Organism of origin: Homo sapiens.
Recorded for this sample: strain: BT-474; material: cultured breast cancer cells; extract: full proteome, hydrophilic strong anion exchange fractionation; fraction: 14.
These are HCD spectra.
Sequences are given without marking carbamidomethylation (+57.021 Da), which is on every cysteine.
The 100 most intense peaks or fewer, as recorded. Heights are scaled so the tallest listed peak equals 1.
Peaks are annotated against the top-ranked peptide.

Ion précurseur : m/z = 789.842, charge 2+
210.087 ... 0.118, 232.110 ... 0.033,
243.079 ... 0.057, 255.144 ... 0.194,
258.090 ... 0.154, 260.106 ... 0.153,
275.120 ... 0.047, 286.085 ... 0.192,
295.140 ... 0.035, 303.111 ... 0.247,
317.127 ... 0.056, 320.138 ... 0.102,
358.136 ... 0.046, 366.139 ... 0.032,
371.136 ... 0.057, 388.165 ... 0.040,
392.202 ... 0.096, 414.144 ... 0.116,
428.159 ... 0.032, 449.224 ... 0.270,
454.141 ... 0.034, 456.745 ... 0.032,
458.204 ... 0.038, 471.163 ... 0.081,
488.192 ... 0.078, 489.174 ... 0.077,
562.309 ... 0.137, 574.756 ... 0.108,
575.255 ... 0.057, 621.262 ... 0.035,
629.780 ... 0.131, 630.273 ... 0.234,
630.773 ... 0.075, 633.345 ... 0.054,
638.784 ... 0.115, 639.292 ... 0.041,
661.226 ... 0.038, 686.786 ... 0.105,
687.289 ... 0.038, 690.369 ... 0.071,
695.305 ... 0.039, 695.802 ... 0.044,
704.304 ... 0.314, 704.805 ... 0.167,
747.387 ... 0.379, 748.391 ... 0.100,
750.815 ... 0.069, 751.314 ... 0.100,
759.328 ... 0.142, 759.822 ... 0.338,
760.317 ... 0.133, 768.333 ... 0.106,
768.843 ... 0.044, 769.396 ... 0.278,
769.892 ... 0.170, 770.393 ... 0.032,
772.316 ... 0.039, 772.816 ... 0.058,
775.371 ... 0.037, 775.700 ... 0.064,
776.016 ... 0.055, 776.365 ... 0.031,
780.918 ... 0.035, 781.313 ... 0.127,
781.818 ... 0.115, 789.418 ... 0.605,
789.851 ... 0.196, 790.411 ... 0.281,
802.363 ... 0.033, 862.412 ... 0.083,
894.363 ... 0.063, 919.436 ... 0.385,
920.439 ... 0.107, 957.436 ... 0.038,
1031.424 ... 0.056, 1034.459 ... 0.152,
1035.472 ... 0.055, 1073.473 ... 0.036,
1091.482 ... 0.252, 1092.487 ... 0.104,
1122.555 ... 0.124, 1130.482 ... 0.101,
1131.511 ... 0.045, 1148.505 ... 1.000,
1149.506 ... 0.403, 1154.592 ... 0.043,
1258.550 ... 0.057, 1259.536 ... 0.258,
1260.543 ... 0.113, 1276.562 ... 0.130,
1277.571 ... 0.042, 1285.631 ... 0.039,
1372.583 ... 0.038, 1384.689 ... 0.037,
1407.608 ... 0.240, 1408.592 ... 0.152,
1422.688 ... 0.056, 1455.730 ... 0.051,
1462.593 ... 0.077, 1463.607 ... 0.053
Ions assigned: 232.110 (int MQ-CO), 255.144 (y2), 260.106 (int MQ), 275.120 (a2), 286.085 (b2-NH3), 303.111 (b2), 317.127 (int MQG), 358.136 (int QGGD), 392.202 (y3), 414.144 (b3-NH3), 449.224 (y4), 471.163 (b4-NH3), 488.192 (b4), 562.309 (y5), 574.756 (y13²⁺), 575.255 (y13²⁺ 13C), 629.780 (y14-H2O²⁺), 630.273 (y14-NH3²⁺), 630.773 (y14-NH3²⁺ 13C), 633.345 (y6), 638.784 (y14²⁺), 690.369 (y7), 695.305 (y15-H2O²⁺), 695.802 (y15-H2O²⁺ 13C), 704.304 (y15²⁺), 704.805 (y15²⁺ 13C), 747.387 (y8), 748.391 (y8 13C), 862.412 (y9), 919.436 (y10), 920.439 (y10 13C), 1034.459 (y11), 1035.472 (y11 13C), 1073.473 (y12-H2O), 1091.482 (y12), 1092.487 (y12 13C), 1148.505 (y13), 1149.506 (y13 13C), 1258.550 (y14-H2O), 1259.536 (y14-NH3), 1260.543 (y14-NH3 13C), 1276.562 (y14), 1277.571 (y14 13C), 1407.608 (y15)
Proposed sequence: [Carbamyl]-QMQGGDGDGGALGHHV
Reliability: 0.99
Modified residues: carbamylation on the N-terminus; Molecular formula: C62H95N23O24S; Monoisotopic mass: 1577.6641 Da; Share of listed intensity explained: 58%; Bonds covered: 14 of 15; Species: Homo sapiens; Neutral mass: 1577.669 Da; Residues whose order the peaks leave open: H15-V16